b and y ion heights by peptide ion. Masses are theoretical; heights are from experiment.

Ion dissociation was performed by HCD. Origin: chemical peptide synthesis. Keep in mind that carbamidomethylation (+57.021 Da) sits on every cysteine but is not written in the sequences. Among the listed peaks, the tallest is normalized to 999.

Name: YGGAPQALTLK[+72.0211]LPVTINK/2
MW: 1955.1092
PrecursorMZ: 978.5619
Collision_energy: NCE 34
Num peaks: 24
147.113 115 y1
221.092 146 b2
261.156 371 y2
278.114 437 b3
349.151 103 b4
374.240 115 y3
446.203 36 b5
475.287 373 y4
574.262 60 b6
574.356 22 y5
645.299 77 b7
671.409 999 y6
758.383 37 b8
784.493 348 y7
804.490 30 y14(2+)
859.431 42 b9
984.609 161 y8
1097.693 172 y9
1172.631 38 b11
1198.741 335 y10
1311.825 166 y11
1382.862 129 y12
1510.920 30 y13
1607.973 76 y14

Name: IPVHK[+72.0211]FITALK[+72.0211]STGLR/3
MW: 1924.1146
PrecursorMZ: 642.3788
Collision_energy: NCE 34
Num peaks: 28
175.119 150 y1
211.144 40 b2
288.203 34 y2
324.197 22 b5(2+)
345.224 116 y3
367.214 84 y6(2+)
397.732 56 b6(2+)
423.756 84 y7(2+)
446.272 183 y4
447.271 74 b4
454.274 27 b7(2+)
504.797 58 b8(2+)
533.304 999 y5
540.316 42 b9(2+)
647.388 136 b5
733.420 802 y6
794.456 377 b6
846.504 461 y7
906.523 13 y15(2+)
907.540 161 b7
917.541 307 y8
1008.588 52 b8
1018.589 264 y9
1079.625 208 b9
1131.673 22 y10
1192.709 127 b10
1278.742 30 y11
1478.858 14 y12

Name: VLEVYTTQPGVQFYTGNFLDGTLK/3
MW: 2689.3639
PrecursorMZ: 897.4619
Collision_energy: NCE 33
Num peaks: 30
147.113 117 y1
213.160 761 b2
260.197 124 y2
342.202 999 b3
361.245 64 y3
418.266 585 y4
441.271 289 b4
533.293 388 y5
604.334 150 b5
614.814 11 y11(2+)
646.377 306 y6
705.382 80 b6
752.378 10 y13(2+)
793.445 208 y7
806.429 24 b7
878.949 295 y16(2+)
907.488 185 y8
934.488 227 b8
964.510 754 y9
1031.541 12 b9
1065.557 974 y10
1088.562 42 b10
1187.631 35 b11
1228.621 713 y11
1315.689 18 b12
1375.689 489 y12
1503.748 158 y13
1602.816 15 y14
1659.838 27 y15
1756.891 141 y16

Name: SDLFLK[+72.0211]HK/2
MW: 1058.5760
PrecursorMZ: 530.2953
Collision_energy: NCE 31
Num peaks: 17
147.113 294 y1
203.066 613 b2
284.172 691 y2
299.190 36 y4(2+)
316.150 620 b3
372.724 177 y5(2+)
429.266 423 y6(2+)
463.219 84 b4
484.288 513 y3
486.779 126 y7(2+)
576.303 70 b5
597.372 777 y4
744.440 999 y5
776.419 12 b6
857.524 216 y6
913.478 17 b7
972.551 42 y7

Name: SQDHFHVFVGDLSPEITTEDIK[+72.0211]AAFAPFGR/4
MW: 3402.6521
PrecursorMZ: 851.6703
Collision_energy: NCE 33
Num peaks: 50
175.119 107 y1
216.098 55 b2
232.140 91 y2
238.634 53 y4(2+)
376.659 36 b6(2+)
379.209 59 y3
426.193 68 b7(2+)
468.184 36 b4
476.262 999 y4
499.728 173 b8(2+)
518.782 51 y9(2+)
547.299 669 y5
549.262 92 b9(2+)
575.324 47 y10(2+)
577.773 44 b10(2+)
615.252 55 b5
635.286 331 b11(2+)
637.307 22 b17(3+)
691.828 118 b12(2+)
694.367 737 y6
735.344 352 b13(2+)
752.311 159 b6
765.404 850 y7
783.870 54 b14(2+)
836.441 977 y8
848.392 335 b15(2+)
851.379 289 b7
904.934 138 b16(2+)
919.470 69 y16(2+)
955.458 70 b17(2+)
998.448 187 b8
1005.981 31 b18(2+)
1036.557 608 y9
1063.528 49 y28(3+)
1070.503 46 b19(2+)
1097.516 250 b9
1125.568 25 y20(2+)
1128.016 308 b20(2+)
1149.641 102 y10
1154.538 48 b10
1184.558 129 b21(2+)
1264.668 126 y11
1269.565 175 b11
1382.649 166 b12
1393.711 53 y12
1469.681 276 b13
1494.759 34 y13
1595.806 47 y14
1695.776 39 b15
1808.860 36 b16

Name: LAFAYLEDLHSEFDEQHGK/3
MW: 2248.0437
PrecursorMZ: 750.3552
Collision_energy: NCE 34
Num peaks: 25
147.113 213 y1
185.128 852 b2
204.134 226 y2
332.197 542 b3
341.193 483 y3
403.234 123 b4
469.252 113 y4
598.294 227 y5
607.265 320 y10(2+)
663.807 172 y11(2+)
713.321 170 y6
721.321 157 y12(2+)
785.842 350 y13(2+)
842.384 490 y14(2+)
860.390 231 y7
923.916 640 y15(2+)
959.434 462 y16(2+)
989.432 226 y8
1032.969 217 y17(2+)
1068.487 115 y18(2+)
1076.464 999 y9
1213.523 609 y10
1326.607 156 y11
1441.634 158 y12
1570.677 152 y13

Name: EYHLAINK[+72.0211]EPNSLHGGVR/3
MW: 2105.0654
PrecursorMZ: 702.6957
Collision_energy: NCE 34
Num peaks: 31
175.119 131 y1
263.148 83 y5(2+)
319.690 9 y6(2+)
331.209 21 y3
363.206 13 y7(2+)
388.230 212 y4
420.228 24 y8(2+)
430.172 365 b3
468.754 197 y9(2+)
521.272 40 b8(2+)
525.289 277 y5
543.256 138 b4
614.293 179 b5
633.333 18 y11(2+)
638.373 90 y6
690.355 33 y12(2+)
725.405 144 y7
727.377 103 b6
746.897 16 y13(2+)
782.416 21 y14(2+)
838.958 14 y15(2+)
839.448 118 y8
841.420 97 b7
907.487 14 y16(2+)
936.501 999 y9
1041.536 58 b8
1065.544 126 y10
1170.579 78 b9
1265.660 38 y11
1379.703 32 y12
1381.675 10 b11